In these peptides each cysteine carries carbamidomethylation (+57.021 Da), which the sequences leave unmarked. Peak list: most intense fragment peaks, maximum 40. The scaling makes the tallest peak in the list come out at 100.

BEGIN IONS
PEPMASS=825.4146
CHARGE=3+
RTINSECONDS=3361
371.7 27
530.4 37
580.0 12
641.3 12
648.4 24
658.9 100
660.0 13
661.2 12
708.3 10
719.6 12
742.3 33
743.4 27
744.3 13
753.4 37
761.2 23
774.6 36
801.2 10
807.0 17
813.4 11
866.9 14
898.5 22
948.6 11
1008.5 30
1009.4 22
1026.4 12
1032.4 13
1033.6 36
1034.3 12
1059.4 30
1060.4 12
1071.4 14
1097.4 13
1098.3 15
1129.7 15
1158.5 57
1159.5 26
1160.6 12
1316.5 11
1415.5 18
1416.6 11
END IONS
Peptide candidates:
1) VVPLP[Oxidation]GPP[Oxidation]GAAGLP[Oxidation]GSP[Oxidation]GFP[Oxidation]GPQGDR, 35%
What each peak is: y7 2+ = 371.7, y10 2+ = 530.4, b13 2+ = 580.0, a7 = 648.4, y13 2+ = 658.9, b16 2+ = 708.3, y7 = 742.3, b19 2+ = 866.9, y20 2+ = 948.6, y22 2+ = 1033.6, y10 = 1059.4, y10 isotope = 1060.4, b13 = 1158.5, b13 isotope = 1159.5, y13 = 1316.5, b16 = 1415.5, b16 isotope = 1416.6

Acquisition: Proteins were proteolysed with trypsin. Fragmentation type: CID. Expect fragment mass errors of up to 0.5 m/z.